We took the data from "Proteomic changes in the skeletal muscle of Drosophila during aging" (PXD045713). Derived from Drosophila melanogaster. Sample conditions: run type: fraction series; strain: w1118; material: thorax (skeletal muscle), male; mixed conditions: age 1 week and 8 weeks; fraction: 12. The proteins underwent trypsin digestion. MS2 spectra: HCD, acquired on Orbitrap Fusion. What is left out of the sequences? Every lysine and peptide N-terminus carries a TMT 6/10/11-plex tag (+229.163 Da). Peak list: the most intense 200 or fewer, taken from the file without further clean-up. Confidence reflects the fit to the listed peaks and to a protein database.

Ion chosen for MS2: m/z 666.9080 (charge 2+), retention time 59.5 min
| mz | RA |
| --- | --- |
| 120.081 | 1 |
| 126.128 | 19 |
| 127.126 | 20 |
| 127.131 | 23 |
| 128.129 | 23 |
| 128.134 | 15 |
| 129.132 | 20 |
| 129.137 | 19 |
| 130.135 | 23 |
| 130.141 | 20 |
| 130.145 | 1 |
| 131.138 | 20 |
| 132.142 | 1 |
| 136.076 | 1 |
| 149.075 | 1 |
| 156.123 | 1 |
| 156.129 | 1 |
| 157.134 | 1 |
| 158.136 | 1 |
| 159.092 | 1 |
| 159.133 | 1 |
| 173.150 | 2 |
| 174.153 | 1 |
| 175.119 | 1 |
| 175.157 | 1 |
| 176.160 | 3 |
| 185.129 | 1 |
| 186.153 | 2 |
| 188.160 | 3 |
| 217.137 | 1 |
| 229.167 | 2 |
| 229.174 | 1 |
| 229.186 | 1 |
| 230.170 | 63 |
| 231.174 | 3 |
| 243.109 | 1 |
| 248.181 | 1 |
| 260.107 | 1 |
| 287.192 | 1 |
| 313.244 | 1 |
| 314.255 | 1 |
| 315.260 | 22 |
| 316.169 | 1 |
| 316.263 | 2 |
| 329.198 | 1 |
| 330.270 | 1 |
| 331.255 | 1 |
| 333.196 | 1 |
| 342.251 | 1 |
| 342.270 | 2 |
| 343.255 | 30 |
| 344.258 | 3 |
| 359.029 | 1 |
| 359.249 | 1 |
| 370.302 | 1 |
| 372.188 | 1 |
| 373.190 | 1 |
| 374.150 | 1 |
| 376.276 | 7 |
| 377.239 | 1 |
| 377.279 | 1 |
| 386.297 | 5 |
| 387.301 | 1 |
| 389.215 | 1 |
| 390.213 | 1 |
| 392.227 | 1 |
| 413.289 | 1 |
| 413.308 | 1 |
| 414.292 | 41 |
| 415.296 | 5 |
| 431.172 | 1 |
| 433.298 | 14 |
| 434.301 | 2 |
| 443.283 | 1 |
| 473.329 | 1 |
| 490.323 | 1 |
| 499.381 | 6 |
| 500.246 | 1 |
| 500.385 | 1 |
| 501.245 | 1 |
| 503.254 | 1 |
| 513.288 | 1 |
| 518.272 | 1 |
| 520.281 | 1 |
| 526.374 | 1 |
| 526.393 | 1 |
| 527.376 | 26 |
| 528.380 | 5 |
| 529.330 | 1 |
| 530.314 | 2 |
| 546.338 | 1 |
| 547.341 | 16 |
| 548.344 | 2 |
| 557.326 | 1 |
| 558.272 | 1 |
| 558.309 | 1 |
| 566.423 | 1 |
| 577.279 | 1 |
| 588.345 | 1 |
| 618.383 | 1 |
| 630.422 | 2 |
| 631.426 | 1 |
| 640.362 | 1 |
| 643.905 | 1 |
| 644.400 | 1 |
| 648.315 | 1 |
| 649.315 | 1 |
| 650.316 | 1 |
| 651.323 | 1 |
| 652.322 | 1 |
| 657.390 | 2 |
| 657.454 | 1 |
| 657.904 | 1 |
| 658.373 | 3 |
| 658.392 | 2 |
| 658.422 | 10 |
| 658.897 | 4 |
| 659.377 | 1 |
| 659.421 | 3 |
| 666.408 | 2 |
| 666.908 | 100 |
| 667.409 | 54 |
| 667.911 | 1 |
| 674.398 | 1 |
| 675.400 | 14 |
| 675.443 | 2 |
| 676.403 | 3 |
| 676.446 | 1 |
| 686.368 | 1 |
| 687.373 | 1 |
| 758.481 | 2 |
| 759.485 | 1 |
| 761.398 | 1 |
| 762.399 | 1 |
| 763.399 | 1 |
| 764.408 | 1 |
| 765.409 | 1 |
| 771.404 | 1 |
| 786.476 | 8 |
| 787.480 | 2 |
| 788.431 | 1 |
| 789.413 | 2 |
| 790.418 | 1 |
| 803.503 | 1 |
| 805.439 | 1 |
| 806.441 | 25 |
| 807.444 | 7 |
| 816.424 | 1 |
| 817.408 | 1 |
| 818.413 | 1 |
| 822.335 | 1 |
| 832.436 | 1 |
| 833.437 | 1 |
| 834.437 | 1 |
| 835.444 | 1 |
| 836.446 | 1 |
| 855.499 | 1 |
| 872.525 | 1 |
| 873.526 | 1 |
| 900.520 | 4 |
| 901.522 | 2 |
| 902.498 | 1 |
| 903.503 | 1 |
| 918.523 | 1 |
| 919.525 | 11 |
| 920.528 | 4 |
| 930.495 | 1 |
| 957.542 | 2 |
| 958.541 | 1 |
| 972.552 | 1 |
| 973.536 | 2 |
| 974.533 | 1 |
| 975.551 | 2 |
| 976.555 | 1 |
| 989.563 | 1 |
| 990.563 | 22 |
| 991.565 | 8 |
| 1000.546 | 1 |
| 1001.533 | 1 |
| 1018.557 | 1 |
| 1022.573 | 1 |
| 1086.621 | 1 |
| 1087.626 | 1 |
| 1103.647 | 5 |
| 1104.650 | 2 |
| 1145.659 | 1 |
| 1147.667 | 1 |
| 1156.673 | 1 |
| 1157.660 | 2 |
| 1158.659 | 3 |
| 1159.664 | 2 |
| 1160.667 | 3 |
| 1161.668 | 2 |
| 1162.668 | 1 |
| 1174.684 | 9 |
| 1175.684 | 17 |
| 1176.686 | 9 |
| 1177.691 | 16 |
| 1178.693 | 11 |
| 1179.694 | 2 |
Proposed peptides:
1. IAIMQNGK (very high, 99%)
Modified residues: only the fixed ones | Chemical formula: C53[13C]8H107N13[15N]2O15S | Matched intensity: 83% | Cleavages seen: 7 of 7 | Protein's organism: Drosophila melanogaster | Measured neutral mass: 1331.801 Da
Peak assignments: 376.276 -> y1, 433.298 -> y2, 547.341 -> y3, 675.400 -> y4, 806.441 -> y5, 919.525 -> y6, 990.563 -> y7, 343.255 -> b1, 414.292 -> b2, 527.376 -> b3, 658.422 -> b4, 786.476 -> b5, 900.520 -> b6, 957.542 -> b7, 359.249 -> y1-NH3, 529.330 -> y3-H2O, 530.314 -> y3-NH3, 657.390 -> y4-H2O, 658.373 -> y4-NH3, 789.413 -> y5-NH3, 902.498 -> y6-NH3, 973.536 -> y7-NH3, 315.260 -> a1, 386.297 -> a2, 499.381 -> a3, 630.422 -> a4, 758.481 -> a5, 872.525 -> a6, 657.904 -> parent-H2O++, 658.392 -> parent-NH3++, 666.908 -> parent++, 157.134 -> AI-CO internal, 185.129 -> AI internal, 243.109 -> QN internal, 260.107 -> MQ internal, 316.169 -> AIM internal, 373.190 -> IMQ internal, 374.150 -> MQN internal, 431.172 -> MQNG internal, 230.170 -> tag ion, 126.128 -> tag reporter, 127.126 -> tag reporter, 127.131 -> tag reporter, 128.129 -> tag reporter, 128.134 -> tag reporter, 129.132 -> tag reporter, 129.137 -> tag reporter, 130.135 -> tag reporter, 130.141 -> tag reporter, 130.145 -> tag reporter, 131.138 -> tag reporter, 132.142 -> tag reporter iso1, 231.174 -> tag ion iso1, 316.263 -> a1 iso1, 344.258 -> b1 iso1, 377.279 -> y1 iso1, 387.301 -> a2 iso1, 415.296 -> b2 iso1, 434.301 -> y2 iso1, 500.385 -> a3 iso1, 528.380 -> b3 iso1, 548.344 -> y3 iso1, 631.426 -> a4 iso1, 659.421 -> b4 iso1, 667.409 -> parent++ iso1, 667.911 -> parent++ iso2, 676.403 -> y4 iso1, 759.485 -> a5 iso1, 787.480 -> b5 iso1, 790.418 -> y5-NH3 iso1, 807.444 -> y5 iso1, 873.526 -> a6 iso1, 901.522 -> b6 iso1, 903.503 -> y6-NH3 iso1, 920.528 -> y6 iso1, 958.541 -> b7 iso1, 974.533 -> y7-NH3 iso1, 991.565 -> y7 iso1